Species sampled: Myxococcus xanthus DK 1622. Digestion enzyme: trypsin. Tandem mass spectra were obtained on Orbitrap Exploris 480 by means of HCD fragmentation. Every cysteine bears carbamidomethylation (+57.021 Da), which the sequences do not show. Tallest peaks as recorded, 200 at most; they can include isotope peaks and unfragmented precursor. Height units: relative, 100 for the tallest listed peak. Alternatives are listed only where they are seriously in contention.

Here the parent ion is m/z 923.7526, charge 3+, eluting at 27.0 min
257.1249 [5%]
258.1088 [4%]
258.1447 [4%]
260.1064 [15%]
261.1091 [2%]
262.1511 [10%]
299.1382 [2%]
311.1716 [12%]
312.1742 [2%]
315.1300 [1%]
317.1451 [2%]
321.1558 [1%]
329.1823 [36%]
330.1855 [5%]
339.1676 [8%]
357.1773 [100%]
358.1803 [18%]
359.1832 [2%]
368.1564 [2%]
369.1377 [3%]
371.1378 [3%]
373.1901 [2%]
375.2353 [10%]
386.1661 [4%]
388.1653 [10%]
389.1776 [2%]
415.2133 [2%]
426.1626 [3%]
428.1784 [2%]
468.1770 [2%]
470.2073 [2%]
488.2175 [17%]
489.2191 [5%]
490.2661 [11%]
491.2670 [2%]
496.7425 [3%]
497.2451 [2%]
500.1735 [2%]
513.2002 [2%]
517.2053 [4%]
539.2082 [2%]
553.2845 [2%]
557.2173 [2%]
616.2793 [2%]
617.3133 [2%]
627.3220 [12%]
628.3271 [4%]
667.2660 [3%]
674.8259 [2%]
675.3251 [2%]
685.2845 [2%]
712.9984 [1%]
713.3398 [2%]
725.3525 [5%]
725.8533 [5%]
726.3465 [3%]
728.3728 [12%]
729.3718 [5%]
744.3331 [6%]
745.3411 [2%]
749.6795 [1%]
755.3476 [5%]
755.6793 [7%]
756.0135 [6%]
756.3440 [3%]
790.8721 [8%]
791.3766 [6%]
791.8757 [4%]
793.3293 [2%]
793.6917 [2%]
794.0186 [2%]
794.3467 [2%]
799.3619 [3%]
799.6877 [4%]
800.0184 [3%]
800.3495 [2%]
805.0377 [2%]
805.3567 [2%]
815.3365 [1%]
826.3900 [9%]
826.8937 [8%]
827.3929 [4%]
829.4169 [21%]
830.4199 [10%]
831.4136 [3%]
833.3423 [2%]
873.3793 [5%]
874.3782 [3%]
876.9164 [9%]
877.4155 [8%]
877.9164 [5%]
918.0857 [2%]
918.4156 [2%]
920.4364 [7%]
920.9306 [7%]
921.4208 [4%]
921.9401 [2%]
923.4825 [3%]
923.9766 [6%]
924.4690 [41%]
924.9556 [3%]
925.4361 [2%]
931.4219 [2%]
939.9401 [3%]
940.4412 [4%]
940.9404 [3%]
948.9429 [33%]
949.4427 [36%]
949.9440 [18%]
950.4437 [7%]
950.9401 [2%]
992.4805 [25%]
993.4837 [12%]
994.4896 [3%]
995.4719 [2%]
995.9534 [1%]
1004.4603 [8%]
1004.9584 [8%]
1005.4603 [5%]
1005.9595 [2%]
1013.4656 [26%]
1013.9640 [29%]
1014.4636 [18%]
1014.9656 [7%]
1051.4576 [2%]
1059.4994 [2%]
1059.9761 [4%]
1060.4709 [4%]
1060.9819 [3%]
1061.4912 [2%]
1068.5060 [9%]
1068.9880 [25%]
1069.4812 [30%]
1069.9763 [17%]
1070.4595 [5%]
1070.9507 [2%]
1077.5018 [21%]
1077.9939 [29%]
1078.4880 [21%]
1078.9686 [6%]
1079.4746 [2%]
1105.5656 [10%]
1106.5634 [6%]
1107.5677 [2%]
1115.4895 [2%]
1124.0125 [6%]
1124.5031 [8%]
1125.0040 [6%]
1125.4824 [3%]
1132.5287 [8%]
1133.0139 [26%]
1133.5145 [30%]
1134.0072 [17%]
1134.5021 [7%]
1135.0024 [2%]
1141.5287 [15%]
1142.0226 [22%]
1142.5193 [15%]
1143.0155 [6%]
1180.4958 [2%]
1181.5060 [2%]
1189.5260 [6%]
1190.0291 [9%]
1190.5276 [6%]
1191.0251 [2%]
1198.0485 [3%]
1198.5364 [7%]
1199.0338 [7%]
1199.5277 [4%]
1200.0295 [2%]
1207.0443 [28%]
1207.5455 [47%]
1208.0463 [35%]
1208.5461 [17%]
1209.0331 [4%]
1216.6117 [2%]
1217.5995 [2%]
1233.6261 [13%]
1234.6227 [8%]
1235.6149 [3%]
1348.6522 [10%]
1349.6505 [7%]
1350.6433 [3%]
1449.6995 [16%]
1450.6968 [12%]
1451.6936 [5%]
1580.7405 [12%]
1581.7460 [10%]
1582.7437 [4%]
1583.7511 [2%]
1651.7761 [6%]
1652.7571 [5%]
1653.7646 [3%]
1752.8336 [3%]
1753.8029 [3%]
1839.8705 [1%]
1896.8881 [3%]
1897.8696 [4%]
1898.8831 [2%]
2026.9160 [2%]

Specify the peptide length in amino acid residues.
Residue count: 25.

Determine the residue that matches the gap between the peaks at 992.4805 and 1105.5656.
The gap amounts to 113.0851; the matching residue is leucine or isoleucine (L/I) at residue mass 113.0841.

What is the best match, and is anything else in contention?
(+42.01)-GSGIMQQEGSTAMTDQLYTTHDISR
Estimated probability: 99%

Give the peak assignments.
y2 = 262.1511, y3 = 375.2353, y4 = 490.2661, y5 = 627.3220, y6 = 728.3728, y7 = 829.4169, y7++ = 415.2133, y8 = 992.4805, y8++ = 496.7425, y9 = 1105.5656, y9++ = 553.2845, y10 = 1233.6261, y10++ = 617.3133, y11 = 1348.6522, y11++ = 674.8259, y12 = 1449.6995, y12++ = 725.3525, y13 = 1580.7405, y13++ = 790.8721, y14 = 1651.7761, y14++ = 826.3900, y15 = 1752.8336, y15++ = 876.9164, y16 = 1839.8705, y16++ = 920.4364, y17 = 1896.8881, y17++ = 948.9429, y18++ = 1013.4656, y19++ = 1077.5018, y20++ = 1141.5287, y21++ = 1207.0443, b4 = 357.1773, b5 = 488.2175, b6 = 616.2793, b7 = 744.3331, b8 = 873.3793, b12 = 1189.5260, y17-H2O++ = 939.9401, y18-H2O++ = 1004.4603, y19-NH3++ = 1068.9880, y20-H2O++ = 1132.5287, y20-NH3++ = 1133.0139, y21-H2O++ = 1198.0485, y21-NH3++ = 1198.5364, b4-H2O = 339.1676, b5-H2O = 470.2073, a4 = 329.1823, precursor-NH3+++ = 918.0857, int. QQ = 257.1249, int. QE = 258.1088, int. SGI = 258.1447, int. MQ = 260.1064, int. QEG = 315.1300, int. GSTA = 317.1451, int. QQE-H2O = 368.1564, int. IMQ = 373.1901, int. QQE = 386.1661, int. MQQ = 388.1653, int. MQQE = 517.2053, int. MQ 13C = 261.1091, a4 13C = 330.1855, b4 13C = 358.1803, b4 13C2 = 359.1832, b5 13C = 489.2191, y4 13C = 491.2670, y8++ 13C = 497.2451, y5 13C = 628.3271, y11++ 13C = 675.3251, y12++ 13C = 725.8533, y6 13C = 729.3718, b7 13C = 745.3411, y13++ 13C = 791.3766, y13++ 13C2 = 791.8757, y14++ 13C = 826.8937, y14++ 13C2 = 827.3929, y7 13C = 830.4199, b8 13C = 874.3782, y15++ 13C = 877.4155, y15++ 13C2 = 877.9164, precursor-NH3+++ 13C = 918.4156, y16++ 13C = 920.9306, y17-H2O++ 13C = 940.4412, y17-H2O++ 13C2 = 940.9404, y17++ 13C = 949.4427, y17++ 13C2 = 949.9440, y17++ 13C3 = 950.4437, y8 13C = 993.4837, y8 13C2 = 994.4896, y18-H2O++ 13C = 1004.9584, y18-H2O++ 13C2 = 1005.4603, y18-H2O++ 13C3 = 1005.9595, y18++ 13C = 1013.9640, y18++ 13C2 = 1014.4636, y18++ 13C3 = 1014.9656, y19-NH3++ 13C = 1069.4812, y19-NH3++ 13C2 = 1069.9763, y19++ 13C = 1077.9939, y19++ 13C2 = 1078.4880, y9 13C = 1106.5634, y9 13C2 = 1107.5677, y20-NH3++ 13C = 1133.5145, y20-NH3++ 13C2 = 1134.0072, y20-NH3++ 13C3 = 1134.5021, y20++ 13C = 1142.0226, y20++ 13C2 = 1142.5193, y20++ 13C3 = 1143.0155, b12 13C = 1190.5276, y21-NH3++ 13C = 1199.0338, y21-NH3++ 13C2 = 1199.5277, y21-NH3++ 13C3 = 1200.0295, y21++ 13C = 1207.5455, y21++ 13C2 = 1208.0463, y21++ 13C3 = 1208.5461, y10 13C = 1234.6227, y11 13C = 1349.6505, y11 13C2 = 1350.6433, y12 13C = 1450.6968, y12 13C2 = 1451.6936, y13 13C = 1581.7460, y13 13C2 = 1582.7437, y13 13C3 = 1583.7511

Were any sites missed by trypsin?
There are none.

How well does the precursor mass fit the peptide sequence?
The computed m/z is 923.7533; the error is therefore -0.8 ppm.

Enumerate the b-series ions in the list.
b4, b5, b6, b7, b8 and b12.

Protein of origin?
Response regulator (BHS09_05610, A0A4Y6AXJ5), residues 2 to 26.